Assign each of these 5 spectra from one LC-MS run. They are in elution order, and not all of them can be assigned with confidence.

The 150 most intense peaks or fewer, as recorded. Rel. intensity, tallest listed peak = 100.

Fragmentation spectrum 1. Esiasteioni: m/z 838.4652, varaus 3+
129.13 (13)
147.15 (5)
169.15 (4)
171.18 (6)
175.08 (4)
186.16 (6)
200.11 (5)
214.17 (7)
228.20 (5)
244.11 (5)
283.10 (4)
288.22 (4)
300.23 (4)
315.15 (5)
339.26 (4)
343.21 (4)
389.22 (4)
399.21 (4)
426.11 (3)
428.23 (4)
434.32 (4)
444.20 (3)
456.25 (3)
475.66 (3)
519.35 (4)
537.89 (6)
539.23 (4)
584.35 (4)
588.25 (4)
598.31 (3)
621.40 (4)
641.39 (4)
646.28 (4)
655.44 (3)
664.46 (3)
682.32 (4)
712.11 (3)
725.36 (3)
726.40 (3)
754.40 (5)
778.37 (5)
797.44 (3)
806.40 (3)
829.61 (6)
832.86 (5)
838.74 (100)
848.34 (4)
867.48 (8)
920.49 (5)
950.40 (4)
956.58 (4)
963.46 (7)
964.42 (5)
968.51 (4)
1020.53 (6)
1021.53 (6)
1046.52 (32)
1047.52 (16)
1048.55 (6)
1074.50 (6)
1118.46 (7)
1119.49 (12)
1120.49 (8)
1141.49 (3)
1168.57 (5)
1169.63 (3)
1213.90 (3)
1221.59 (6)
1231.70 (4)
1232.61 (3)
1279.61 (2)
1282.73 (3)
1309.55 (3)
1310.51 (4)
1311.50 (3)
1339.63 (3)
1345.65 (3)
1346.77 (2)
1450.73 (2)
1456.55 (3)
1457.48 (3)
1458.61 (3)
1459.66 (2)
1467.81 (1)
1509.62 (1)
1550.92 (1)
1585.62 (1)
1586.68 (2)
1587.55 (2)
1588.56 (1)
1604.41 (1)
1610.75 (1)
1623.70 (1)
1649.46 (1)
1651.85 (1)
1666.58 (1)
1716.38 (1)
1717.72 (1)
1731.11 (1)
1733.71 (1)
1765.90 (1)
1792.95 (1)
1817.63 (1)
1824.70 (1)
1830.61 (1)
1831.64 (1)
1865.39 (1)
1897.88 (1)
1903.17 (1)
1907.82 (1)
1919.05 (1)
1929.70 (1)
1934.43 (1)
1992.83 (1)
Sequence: no confident match

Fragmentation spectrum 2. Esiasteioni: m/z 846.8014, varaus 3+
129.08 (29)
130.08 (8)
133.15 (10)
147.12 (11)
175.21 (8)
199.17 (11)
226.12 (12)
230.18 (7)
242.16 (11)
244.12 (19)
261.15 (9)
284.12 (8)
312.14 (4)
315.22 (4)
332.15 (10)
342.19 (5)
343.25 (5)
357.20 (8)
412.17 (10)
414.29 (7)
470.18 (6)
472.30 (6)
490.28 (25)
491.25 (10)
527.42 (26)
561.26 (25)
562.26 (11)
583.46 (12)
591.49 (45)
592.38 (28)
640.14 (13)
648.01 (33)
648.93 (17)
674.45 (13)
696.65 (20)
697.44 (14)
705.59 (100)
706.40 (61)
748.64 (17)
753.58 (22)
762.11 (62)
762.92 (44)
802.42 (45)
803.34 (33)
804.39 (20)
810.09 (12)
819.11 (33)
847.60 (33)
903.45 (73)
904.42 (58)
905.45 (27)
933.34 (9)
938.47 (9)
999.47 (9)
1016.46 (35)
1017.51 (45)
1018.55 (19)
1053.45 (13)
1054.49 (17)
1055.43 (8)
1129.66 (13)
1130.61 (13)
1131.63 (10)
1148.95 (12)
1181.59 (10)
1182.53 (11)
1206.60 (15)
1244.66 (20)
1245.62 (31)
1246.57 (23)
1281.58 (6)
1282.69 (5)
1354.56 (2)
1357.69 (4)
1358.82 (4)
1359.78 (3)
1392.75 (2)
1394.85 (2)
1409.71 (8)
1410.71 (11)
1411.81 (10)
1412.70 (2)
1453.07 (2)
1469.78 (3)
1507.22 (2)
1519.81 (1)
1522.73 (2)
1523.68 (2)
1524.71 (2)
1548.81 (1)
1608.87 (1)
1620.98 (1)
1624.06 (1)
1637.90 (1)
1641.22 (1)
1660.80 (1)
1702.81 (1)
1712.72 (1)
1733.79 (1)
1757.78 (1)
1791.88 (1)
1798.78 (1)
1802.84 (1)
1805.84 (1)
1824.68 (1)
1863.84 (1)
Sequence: KN(+0.98)GLRVTPADQIDIITGALAGTANK [highly likely, 85%]
What each peak is: {"147.12": "y1", "261.15": "y2", "332.15": "y3", "490.28": "y5", "561.26": "y6", "674.45": "y7", "802.42": "y9", "903.45": "y10", "1016.46": "y11", "1129.66": "y12", "1244.66": "y13", "1357.69": "y14", "244.12": "b2", "414.29": "b4", "938.47": "b9", "527.42": "b10(2+)", "1181.59": "b11", "591.49": "b11(2+)", "648.01": "b12(2+)", "1409.71": "b13", "705.59": "b13(2+)", "1522.73": "b14", "762.11": "b14(2+)", "933.34": "b18(2+)", "129.08": "y1-H2O", "315.22": "y3-NH3", "472.30": "y5-H2O", "999.47": "y11-NH3", "226.12": "b2-H2O", "284.12": "b3-NH3", "1392.75": "b13-NH3", "1130.61": "b23-H2O(2+)", "1053.45": "b10 or b21(2+)", "491.25": "y5 M+1", "562.26": "y6 M+1", "1358.82": "y14 M+1"}

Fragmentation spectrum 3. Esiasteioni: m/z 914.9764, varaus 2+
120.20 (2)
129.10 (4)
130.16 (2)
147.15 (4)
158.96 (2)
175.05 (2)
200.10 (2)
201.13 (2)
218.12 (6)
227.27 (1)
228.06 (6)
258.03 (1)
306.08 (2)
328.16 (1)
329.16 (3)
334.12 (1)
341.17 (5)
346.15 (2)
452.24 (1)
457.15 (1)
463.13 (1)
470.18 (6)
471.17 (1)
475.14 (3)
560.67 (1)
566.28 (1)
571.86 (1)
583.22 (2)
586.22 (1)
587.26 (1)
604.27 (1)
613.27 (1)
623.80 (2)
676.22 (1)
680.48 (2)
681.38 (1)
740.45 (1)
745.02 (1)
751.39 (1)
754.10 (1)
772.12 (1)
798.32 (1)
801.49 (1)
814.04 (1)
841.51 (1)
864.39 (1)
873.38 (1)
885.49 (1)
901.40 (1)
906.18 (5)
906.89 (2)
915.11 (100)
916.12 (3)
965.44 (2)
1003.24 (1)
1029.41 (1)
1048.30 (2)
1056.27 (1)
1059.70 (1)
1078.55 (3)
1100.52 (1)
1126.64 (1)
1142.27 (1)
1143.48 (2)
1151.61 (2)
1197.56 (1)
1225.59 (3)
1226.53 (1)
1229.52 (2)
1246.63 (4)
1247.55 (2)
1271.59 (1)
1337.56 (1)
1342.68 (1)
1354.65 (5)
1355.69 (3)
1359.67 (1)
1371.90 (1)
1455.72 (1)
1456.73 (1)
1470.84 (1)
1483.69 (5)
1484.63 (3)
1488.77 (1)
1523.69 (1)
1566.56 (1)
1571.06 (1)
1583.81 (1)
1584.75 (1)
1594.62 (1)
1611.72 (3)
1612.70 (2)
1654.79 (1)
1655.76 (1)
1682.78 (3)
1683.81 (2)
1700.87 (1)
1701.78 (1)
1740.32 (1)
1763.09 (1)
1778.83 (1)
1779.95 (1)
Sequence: (+27.99)-QALELPRELFEEQAK [highly likely, 90%]
What each peak is: {"147.15": "y1", "218.12": "y2", "346.15": "y3", "475.14": "y4", "604.27": "y5", "751.39": "y6", "864.39": "y7", "1246.63": "y10", "623.80": "y10(2+)", "1359.67": "y11", "1488.77": "y12", "745.02": "y12(2+)", "801.49": "y13(2+)", "228.06": "b2", "341.17": "b3", "470.18": "b4", "583.22": "b5", "965.44": "b8", "1078.55": "b9", "1225.59": "b10", "613.27": "b10(2+)", "1354.65": "b11", "1483.69": "b12", "1611.72": "b13", "1682.78": "b14", "328.16": "y3-H2O", "329.16": "y3-NH3", "457.15": "y4-H2O", "586.22": "y5-H2O", "1342.68": "y11-NH3", "452.24": "b4-H2O", "566.28": "b5-NH3", "1337.56": "b11-NH3", "1594.62": "b13-NH3", "200.10": "a2", "1455.72": "a12", "906.18": "precursor-H2O(2+)", "471.17": "b4 M+1", "1226.53": "b10 M+1", "1247.55": "y10 M+1", "1355.69": "b11 M+1", "1484.63": "b12 M+1", "1612.70": "b13 M+1", "1683.81": "b14 M+1"}

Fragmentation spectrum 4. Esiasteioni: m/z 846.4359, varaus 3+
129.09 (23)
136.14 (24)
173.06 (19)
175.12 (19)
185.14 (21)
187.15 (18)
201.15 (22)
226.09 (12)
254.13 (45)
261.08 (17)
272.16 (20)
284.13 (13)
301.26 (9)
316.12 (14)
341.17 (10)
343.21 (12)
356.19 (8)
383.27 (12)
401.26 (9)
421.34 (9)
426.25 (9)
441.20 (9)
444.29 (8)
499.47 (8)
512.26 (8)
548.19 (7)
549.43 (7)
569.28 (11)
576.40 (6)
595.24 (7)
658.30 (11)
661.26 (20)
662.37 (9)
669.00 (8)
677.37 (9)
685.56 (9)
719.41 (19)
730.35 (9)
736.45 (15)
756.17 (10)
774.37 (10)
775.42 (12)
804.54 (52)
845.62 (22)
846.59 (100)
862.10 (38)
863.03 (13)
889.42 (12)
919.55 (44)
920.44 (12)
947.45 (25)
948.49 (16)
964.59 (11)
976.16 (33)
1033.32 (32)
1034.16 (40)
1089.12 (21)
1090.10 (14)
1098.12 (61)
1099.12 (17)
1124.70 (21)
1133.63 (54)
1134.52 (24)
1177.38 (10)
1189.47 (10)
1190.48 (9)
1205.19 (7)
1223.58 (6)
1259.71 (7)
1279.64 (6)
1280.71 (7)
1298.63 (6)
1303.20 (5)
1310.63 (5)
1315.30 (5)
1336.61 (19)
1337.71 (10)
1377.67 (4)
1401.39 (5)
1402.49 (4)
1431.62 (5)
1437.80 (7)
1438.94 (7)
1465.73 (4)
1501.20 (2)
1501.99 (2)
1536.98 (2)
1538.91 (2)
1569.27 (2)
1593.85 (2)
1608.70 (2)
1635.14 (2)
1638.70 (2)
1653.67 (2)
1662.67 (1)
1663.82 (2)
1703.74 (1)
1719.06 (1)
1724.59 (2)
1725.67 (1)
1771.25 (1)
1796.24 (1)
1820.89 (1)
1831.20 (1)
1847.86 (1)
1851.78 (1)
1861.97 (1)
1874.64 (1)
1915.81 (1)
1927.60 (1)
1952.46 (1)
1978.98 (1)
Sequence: GTIAEDLN(+0.98)DGLTGGFKGDNFLLIR [almost certain, 98%]
What each peak is: {"175.12": "y1", "401.26": "y3", "201.15": "y3(2+)", "661.26": "y5", "775.42": "y6", "947.45": "y8", "1279.64": "y11", "1336.61": "y12", "669.00": "y12(2+)", "1437.80": "y13", "719.41": "y13(2+)", "804.54": "y15(2+)", "862.10": "y16(2+)", "919.55": "y17(2+)", "976.16": "y18(2+)", "1033.32": "y19(2+)", "1098.12": "y20(2+)", "1133.63": "y21(2+)", "756.17": "y21(3+)", "272.16": "b3", "343.21": "b4", "658.30": "b14(2+)", "383.27": "y3-H2O", "254.13": "b3-H2O", "569.28": "b6-H2O or y16-H2O(3+)", "662.37": "y5 M+1", "948.49": "y8 M+1", "1337.71": "y12 M+1", "1438.94": "y13 M+1"}

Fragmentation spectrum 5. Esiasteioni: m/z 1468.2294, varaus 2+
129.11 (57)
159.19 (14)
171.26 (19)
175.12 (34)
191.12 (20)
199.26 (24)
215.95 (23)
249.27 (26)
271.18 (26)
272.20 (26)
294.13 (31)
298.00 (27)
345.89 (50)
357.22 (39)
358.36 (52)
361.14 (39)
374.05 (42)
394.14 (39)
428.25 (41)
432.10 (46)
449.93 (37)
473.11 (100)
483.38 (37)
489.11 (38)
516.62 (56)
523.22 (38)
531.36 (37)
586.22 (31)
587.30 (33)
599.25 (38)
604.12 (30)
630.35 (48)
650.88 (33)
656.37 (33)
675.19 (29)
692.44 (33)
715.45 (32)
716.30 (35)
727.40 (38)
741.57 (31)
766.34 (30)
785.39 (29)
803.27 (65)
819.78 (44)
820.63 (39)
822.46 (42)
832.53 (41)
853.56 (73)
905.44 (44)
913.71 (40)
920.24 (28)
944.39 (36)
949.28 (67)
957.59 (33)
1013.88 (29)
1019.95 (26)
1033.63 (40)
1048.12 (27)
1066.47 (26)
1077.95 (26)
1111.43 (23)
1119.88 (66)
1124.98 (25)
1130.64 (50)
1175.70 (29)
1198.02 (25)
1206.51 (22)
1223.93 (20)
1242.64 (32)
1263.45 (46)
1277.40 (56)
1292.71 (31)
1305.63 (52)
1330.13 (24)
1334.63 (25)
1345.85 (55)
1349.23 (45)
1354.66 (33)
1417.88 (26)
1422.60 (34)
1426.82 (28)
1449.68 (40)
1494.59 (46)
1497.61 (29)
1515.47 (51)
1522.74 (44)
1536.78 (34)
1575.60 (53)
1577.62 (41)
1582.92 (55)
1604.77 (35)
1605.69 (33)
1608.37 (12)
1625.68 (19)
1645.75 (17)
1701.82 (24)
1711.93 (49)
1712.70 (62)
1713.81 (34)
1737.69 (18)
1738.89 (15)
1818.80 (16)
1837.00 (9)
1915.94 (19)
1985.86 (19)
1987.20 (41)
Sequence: GPLTFAQSFPANVSYNEYQYAIVQAR selected as M+1 [highly likely, 95%]
What each peak is: {"175.12": "y1", "374.05": "y3", "473.11": "y4", "586.22": "y5", "1111.43": "y9", "1354.66": "y11", "1604.77": "y13", "1985.86": "y17", "587.30": "b6", "715.45": "b7", "949.28": "b9", "785.39": "b8-NH3", "1605.69": "y13 M+1"}

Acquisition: Digested with trypsin. The measurements used Orbitrap Fusion as the mass spectrometer and HCD for fragmentation. Fragment m/z values are accurate only to about 0.5.